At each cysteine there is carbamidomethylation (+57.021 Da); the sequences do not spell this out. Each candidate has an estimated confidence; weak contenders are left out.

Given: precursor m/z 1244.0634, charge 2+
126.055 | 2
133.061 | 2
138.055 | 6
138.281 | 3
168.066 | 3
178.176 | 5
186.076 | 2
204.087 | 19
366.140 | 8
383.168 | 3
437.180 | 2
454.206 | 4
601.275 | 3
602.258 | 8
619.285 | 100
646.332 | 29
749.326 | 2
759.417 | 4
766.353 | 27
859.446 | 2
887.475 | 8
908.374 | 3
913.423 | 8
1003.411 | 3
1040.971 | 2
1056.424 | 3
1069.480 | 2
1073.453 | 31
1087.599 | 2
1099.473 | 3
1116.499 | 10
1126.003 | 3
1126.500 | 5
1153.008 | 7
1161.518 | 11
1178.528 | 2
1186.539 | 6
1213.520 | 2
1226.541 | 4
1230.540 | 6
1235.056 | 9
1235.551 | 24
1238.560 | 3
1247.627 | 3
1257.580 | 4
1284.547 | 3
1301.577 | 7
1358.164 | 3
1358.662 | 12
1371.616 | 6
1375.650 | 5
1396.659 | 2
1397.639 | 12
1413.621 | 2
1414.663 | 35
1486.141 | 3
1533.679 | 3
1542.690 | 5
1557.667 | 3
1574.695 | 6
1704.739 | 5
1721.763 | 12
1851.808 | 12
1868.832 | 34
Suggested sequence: QTFTGHESDINAICFFPNGNAF [good, 90%]
Chemical formula: C111H155N29O35S
Monoisotopic mass: 2486.0961 Da
Precursor mass error: +6.5 ppm
Bond coverage: 10 of 21
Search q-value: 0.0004
Specificity: one end was not made by the enzyme
Order not fixed by the main ion series: Q1-D9, P17-N20
Fragment matches: 383.168 [internal PNGN] | 454.206 [internal PNGNA] | 602.258 [y_6-NH3] | 619.285 [y_6] | 749.326 [y_7-NH3] | 766.353 [y_7] | 913.423 [y_8] | 1003.411 [b_9] | 1056.424 [y_9-NH3] | 1073.453 [y_9] | 1099.473 [b_10-NH3] | 1116.499 [b_10] | 1126.003 [b_20(2+)] | 1126.500 [b_20(2+) 13C] | 1153.008 [b_21-NH3(2+)] | 1161.518 [b_21(2+)] | 1186.539 [y_10] | 1213.520 [b_11-NH3] | 1230.540 [b_11] | 1235.056 [precursor-H2O(2+)] | 1235.551 [precursor-NH3(2+)] | 1257.580 [y_11] | 1284.547 [b_12-NH3] | 1301.577 [b_12] | 1371.616 [y_12] | 1396.659 [b_13-H2O] | 1397.639 [b_13-NH3] | 1414.663 [b_13] | 1557.667 [b_14-NH3] | 1574.695 [b_14] | 1704.739 [b_15-NH3] | 1721.763 [b_15] | 1851.808 [b_16-NH3] | 1868.832 [b_16]

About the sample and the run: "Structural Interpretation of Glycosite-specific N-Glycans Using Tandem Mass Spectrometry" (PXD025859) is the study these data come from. Conditions of this sample: organism: Mus musculus; material: brain; treatment: untreated; extract: MAX glycopeptide enrichment. Peptides were generated by digestion with trypsin. Mass spectrometer Orbitrap Fusion Lumos, fragmentation HCD.